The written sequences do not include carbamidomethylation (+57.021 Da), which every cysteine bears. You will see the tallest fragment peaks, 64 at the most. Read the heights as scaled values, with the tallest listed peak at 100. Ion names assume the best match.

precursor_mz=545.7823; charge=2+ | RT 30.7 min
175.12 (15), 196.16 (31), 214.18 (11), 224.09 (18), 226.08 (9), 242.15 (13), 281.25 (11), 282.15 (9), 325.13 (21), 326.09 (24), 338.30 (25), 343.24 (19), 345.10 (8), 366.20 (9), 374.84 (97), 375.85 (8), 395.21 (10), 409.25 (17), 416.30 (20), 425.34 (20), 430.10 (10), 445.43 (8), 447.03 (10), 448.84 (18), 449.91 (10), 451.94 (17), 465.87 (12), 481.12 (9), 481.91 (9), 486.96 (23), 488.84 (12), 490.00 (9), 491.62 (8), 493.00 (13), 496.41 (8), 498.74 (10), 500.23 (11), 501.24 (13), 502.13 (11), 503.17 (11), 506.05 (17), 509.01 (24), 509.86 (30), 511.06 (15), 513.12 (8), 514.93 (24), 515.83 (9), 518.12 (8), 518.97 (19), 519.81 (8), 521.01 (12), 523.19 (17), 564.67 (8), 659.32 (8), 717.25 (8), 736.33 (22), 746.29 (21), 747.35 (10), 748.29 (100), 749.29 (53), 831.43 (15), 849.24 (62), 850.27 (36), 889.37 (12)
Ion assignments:
175.12 → y1
338.30 → y2
409.25 → y3
523.19 → y4
748.29 → y6
374.84 → y6(2+)
849.24 → y7
425.34 → y7(2+)
242.15 → b2
343.24 → b3
224.09 → b2-H2O
325.13 → b3-H2O
736.33 → b7-NH3
214.18 → a2
326.09 → b3-NH3 or y5(2+)
749.29 → y6 iso1
850.27 → y7 iso1
Peptide candidates:
* QITPQNAYR (prob. 0.99)
Mods: none; Chemical formula: C47H75N15O15; Matched intensity: 49%; Bonds covered: 6 of 8; Protein: Quinoprotein glucose dehydrogenase (gcd, Q88MX4); Measured neutral mass: 1089.550 Da; Order not shown by the fragments: Q1-I2, P4-Q5

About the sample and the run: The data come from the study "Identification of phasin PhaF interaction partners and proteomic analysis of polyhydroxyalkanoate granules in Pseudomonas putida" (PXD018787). In terms of species, the sample is from Pseudomonas putida KT2440. Pull-down eluates or isolated PHA granules run briefly on SDS-PAGE, two gel slices trypsin-digested; nanoLC on Acclaim PepMap C18 (110 min gradient), LTQ-Orbitrap Velos positive mode, top-15 CID. Sample conditions: strain: KT2440; material: PHA granules; medium: M63 nitrogen-limited minimal medium with 15 mM sodium octanoate; time: 24 hours; extract: glycerol gradient granule isolation. Proteins were digested with trypsin. Recorded with CID fragmentation (instrument: LTQ Orbitrap Velos). MS2 resolution: low (0.5 m/z tolerance).